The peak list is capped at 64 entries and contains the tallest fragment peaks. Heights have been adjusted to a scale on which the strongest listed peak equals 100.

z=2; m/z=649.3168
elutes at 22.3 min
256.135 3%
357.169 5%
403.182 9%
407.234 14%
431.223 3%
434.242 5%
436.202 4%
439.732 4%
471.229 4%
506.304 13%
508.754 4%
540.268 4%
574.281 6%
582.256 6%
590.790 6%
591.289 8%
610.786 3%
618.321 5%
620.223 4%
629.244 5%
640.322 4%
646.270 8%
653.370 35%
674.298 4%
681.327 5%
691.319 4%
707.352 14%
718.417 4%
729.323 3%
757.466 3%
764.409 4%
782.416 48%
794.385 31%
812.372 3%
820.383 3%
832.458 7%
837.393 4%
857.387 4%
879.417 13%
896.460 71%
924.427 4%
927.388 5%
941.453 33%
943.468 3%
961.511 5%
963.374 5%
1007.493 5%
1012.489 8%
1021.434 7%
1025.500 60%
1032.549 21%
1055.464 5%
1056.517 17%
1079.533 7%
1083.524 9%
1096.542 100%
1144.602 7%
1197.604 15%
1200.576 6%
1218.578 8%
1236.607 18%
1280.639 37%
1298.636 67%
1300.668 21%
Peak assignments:
434.242 → y4
707.352 → y6
794.385 → y7
941.453 → y8
471.229 → y8^2
1012.489 → y9
1083.524 → y10
924.427 → y8-NH3
Possible peptides:
1) VDAAFSC[Carbamidomethyl]LGTTR [90%]
Formula: C54H88N16O19S; Precursor mass error: +4.5 ppm; Explained intensity: 13%; Bonds covered: 6 of 11; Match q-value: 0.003; Observed mass: 1296.619 Da; Order not fixed by the main ion series: V1-D2, C7-L8, G9-R12
Likely interfering peptide: TTAENEFVM[Oxidation]LK [z=2] - b4 403.182, y3 407.234, y4 506.304, b6 646.270, y5 653.370, y6 782.416, y7 896.460, y8 1025.500, y9 1096.542

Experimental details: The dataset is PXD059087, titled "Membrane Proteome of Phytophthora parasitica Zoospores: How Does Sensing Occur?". Origin (species): Phytophthora nicotianae. The sample: material: zoospore flagella membrane fraction; time: zoospore stage; medium: V8 liquid medium, then 2% water agar for 7 days, zoospores released in water; extract: membrane-enriched (Mem-PER), SDS-PAGE gel band in-gel tryptic digest. The protein sample was treated with trypsin for digestion. For these measurements the instrument was timsTOF Pro.